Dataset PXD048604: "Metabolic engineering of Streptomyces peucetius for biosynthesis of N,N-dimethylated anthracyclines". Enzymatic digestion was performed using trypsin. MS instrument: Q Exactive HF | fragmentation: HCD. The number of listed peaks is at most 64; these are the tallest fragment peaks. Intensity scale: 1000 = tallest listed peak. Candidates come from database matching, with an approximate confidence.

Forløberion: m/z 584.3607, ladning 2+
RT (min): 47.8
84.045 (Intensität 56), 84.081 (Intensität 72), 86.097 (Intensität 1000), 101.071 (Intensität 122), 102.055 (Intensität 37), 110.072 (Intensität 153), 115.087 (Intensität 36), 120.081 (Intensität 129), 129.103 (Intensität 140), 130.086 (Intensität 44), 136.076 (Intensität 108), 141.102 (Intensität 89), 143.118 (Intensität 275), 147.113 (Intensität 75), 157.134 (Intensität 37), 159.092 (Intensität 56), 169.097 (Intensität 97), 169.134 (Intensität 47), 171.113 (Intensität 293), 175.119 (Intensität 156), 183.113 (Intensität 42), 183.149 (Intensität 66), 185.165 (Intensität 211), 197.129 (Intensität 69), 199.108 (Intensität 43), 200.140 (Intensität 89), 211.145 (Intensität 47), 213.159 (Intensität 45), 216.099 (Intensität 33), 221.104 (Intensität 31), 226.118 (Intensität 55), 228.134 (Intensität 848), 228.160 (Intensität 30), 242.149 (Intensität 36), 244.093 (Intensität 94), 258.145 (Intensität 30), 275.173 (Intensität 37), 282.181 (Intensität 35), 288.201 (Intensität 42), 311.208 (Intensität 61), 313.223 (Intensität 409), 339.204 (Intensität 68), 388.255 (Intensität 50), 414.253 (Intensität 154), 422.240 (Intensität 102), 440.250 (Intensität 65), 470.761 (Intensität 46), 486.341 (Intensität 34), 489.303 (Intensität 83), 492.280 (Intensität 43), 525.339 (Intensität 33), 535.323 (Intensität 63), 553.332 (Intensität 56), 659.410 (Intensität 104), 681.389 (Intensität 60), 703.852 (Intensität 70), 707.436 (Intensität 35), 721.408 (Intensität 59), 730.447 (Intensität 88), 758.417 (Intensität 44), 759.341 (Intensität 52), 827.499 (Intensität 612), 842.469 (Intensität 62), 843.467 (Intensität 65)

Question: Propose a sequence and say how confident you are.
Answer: LGGLPAGLTLQK
Probability correct: 0.99

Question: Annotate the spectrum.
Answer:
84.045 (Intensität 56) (imm Q-NH3), 84.081 (Intensität 72) (imm K-NH3), 86.097 (Intensität 1000) (imm L/I), 101.071 (Intensität 122) (imm Q), 102.055 (Intensität 37) (unknown), 110.072 (Intensität 153) (unknown), 115.087 (Intensität 36) (unknown), 120.081 (Intensität 129) (unknown), 129.103 (Intensität 140) (y1-H2O), 130.086 (Intensität 44) (y1-NH3), 136.076 (Intensität 108) (unknown), 141.102 (Intensität 89) (internal-PA-CO), 143.118 (Intensität 275) (a2), 147.113 (Intensität 75) (y1), 157.134 (Intensität 37) (unknown), 159.092 (Intensität 56) (unknown), 169.097 (Intensität 97) (internal-PA), 169.134 (Intensität 47) (unknown), 171.113 (Intensität 293) (b2), 175.119 (Intensität 156) (unknown), 183.113 (Intensität 42) (unknown), 183.149 (Intensität 66) (internal-LP-CO), 185.165 (Intensität 211) (unknown), 197.129 (Intensität 69) (unknown), 199.108 (Intensität 43) (unknown), 200.140 (Intensität 89) (a3), 211.145 (Intensität 47) (internal-LP), 213.159 (Intensität 45) (unknown), 216.099 (Intensität 33) (unknown), 221.104 (Intensität 31) (unknown), 226.118 (Intensität 55) (internal-PAG), 228.134 (Intensität 848) (b3), 228.160 (Intensität 30) (unknown), 242.149 (Intensität 36) (internal-LQ), 244.093 (Intensität 94) (unknown), 258.145 (Intensität 30) (y2-NH3), 275.173 (Intensität 37) (y2), 282.181 (Intensität 35) (internal-LPA), 288.201 (Intensität 42) (unknown), 311.208 (Intensität 61) (unknown), 313.223 (Intensität 409) (unknown), 339.204 (Intensität 68) (internal-GLPA), 388.255 (Intensität 50) (y3), 414.253 (Intensität 154) (y8++), 422.240 (Intensität 102) (unknown), 440.250 (Intensität 65) (internal-PAGLT), 470.761 (Intensität 46) (unknown), 486.341 (Intensität 34) (unknown), 489.303 (Intensität 83) (y4), 492.280 (Intensität 43) (unknown), 525.339 (Intensität 33) (unknown), 535.323 (Intensität 63) (unknown), 553.332 (Intensität 56) (internal-PAGLTL), 659.410 (Intensität 104) (y6), 681.389 (Intensität 60) (unknown), 703.852 (Intensität 70) (unknown), 707.436 (Intensität 35) (unknown), 721.408 (Intensität 59) (unknown), 730.447 (Intensität 88) (y7), 758.417 (Intensität 44) (unknown), 759.341 (Intensität 52) (unknown), 827.499 (Intensität 612) (y8), 842.469 (Intensität 62) (unknown), 843.467 (Intensität 65) (unknown)

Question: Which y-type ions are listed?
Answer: y1, y2, y3, y4, y6, y7 and y8.